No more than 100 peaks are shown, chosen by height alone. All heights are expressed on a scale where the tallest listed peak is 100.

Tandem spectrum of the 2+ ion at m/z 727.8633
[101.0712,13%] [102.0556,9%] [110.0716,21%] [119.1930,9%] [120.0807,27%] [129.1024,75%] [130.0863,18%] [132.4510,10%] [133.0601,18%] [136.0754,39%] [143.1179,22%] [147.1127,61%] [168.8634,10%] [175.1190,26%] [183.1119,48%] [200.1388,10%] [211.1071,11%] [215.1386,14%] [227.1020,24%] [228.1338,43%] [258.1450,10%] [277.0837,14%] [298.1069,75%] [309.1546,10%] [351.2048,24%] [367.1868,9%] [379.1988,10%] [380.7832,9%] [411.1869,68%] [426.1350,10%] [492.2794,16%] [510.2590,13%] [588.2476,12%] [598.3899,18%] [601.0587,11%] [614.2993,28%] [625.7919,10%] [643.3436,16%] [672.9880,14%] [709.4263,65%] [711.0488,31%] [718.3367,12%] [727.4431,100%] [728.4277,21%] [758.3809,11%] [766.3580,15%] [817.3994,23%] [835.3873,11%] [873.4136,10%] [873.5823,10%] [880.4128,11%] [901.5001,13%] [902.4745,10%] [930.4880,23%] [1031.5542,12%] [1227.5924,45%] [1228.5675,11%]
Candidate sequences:
1. LNPEKDTFVLC(+47.98)K 0.90
Modifications: trioxidation on C11
Explained intensity: 38%
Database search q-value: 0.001
Neutral mass: 1453.712 Da
Marked peaks: 102.0556 (E immonium), 120.0807 (F immonium), 129.1024 (y1-H2O), 130.0863 (y1-NH3), 147.1127 (y1), 200.1388 (a2), 211.1071 (b2-NH3), 228.1338 (b2), 298.1069 (y2), 411.1869 (y3), 510.2590 (y4), 614.2993 (y10++), 718.3367 (internal-PEKDTF), 758.3809 (y6), 1227.5924 (y10)

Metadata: The sample was taken from Arabidopsis thaliana. The study examines which chloroplast iron-sulfur proteins receive [4Fe-4S] clusters from the Arabidopsis transfer protein NFU1. Anti-GFP co-immunoprecipitation from 14-day-old Arabidopsis seedlings; LC-MS/MS on a Q Exactive Plus with HCD fragmentation. Conditions of this sample: material: seedlings; time: 14 days; extract: anti-GFP co-immunoprecipitate. Digestion enzyme: trypsin. Note that fragments of known charge are reported as if singly charged.